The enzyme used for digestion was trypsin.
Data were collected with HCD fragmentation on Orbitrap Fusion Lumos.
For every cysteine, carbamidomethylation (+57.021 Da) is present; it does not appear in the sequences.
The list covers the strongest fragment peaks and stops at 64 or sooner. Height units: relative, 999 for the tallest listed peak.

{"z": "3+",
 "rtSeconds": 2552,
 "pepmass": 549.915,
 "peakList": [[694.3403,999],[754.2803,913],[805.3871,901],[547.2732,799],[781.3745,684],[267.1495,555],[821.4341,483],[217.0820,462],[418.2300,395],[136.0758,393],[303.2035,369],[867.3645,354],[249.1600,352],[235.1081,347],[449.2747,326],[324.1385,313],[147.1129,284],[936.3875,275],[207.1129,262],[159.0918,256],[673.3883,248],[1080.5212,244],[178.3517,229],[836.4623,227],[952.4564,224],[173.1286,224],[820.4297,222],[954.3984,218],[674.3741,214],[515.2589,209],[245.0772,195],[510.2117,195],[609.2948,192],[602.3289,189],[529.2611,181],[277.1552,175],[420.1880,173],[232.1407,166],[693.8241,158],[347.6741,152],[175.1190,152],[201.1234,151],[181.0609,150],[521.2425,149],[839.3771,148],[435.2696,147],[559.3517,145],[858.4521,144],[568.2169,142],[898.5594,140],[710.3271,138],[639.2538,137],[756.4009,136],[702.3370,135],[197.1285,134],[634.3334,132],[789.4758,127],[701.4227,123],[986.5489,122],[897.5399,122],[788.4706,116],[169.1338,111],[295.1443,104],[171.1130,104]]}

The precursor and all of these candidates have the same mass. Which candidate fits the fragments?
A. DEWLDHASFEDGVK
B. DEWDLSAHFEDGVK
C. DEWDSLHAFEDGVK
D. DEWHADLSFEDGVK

The answer is DEWHADLSFEDGVK, option D.

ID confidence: confident
Marked peaks: 147.11: y1, 303.20: y3, 418.23: y4, 547.27: y5, 694.34: y6, 347.67: y6²⁺, 781.37: y7, 1080.52: y10, 609.29: y11²⁺, 702.34: y12²⁺, 245.08: b2, 568.22: b4, 639.25: b5, 754.28: b6, 867.36: b7, 954.40: b8, 529.26: y5-H2O, 693.82: y12-NH3²⁺, 936.39: b8-H2O, 217.08: a2, 173.13: internal LS-CO, 201.12: internal LS, 207.11: internal SF-CO, 235.11: internal SF, 510.21: internal WHAD, 159.09: immonium W